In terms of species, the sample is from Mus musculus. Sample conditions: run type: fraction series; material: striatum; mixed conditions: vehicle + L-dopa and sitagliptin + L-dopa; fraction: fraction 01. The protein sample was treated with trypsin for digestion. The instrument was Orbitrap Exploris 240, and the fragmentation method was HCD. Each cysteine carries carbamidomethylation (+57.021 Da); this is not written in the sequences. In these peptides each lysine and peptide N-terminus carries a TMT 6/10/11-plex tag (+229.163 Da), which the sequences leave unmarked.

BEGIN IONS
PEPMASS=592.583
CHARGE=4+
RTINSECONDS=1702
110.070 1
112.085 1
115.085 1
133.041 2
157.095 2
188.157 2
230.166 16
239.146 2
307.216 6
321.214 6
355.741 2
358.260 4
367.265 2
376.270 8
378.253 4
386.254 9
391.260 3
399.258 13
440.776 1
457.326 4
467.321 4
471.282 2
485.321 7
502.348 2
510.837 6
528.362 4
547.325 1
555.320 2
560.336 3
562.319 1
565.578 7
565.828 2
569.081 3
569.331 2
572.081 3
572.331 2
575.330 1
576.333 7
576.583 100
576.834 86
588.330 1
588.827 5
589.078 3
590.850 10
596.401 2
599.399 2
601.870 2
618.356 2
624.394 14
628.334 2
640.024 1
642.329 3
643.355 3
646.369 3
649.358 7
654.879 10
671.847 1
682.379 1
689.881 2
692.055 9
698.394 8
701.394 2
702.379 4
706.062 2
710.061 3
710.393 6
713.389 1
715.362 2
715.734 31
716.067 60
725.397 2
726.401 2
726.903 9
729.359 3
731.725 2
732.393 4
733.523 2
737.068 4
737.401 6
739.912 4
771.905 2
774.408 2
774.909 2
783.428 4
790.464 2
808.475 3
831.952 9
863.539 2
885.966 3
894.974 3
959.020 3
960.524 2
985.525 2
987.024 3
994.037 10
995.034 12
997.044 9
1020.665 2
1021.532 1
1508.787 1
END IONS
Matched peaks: y1+ +K = 376.270 | y2+ +K = 733.523 | y2++ = 367.265 | y4++ +SL = 467.321 | y5+ +S = 1020.665 | y5++ = 510.837 | y6++ +C = 590.850 | y7++ +Q = 654.879 | y8++ +S = 698.394 | y9++ +M(+15.99) = 771.905 | y12+++ +RPS = 628.334 | b2+ +GV = 386.254 | b3+ +V = 485.321 | b4++ +R = 321.214 | y7-NH3++ = 646.369 | y8-NH3++ = 689.881 | y9-CH4SO++ = 739.912 | b4-NH3+ = 624.394 | b6-NH3+ = 808.475 | a2+ = 358.260 | a3+ = 457.326 | precursor-CH4SO++++ = 576.583 | precursor-NH3++++ = 588.330 | imm. R-NH3 = 112.085 | imm. C(cam) = 133.041 | tag ion = 230.166 | precursor-CH4SO++++ isotope = 576.834
Leading candidate: GVVRPSM(+15.99)SQCSSLKK [very strong]
Mods: oxidation on M7 | Formula: C92[13C]12H182N25[15N]3O29S2 | Cleavages seen: 11 of 14 | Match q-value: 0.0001 | Protein: IQ motif and SEC7 domain-containing protein 1 (Iqsec1, Q8R0S2) | Residues: 879-893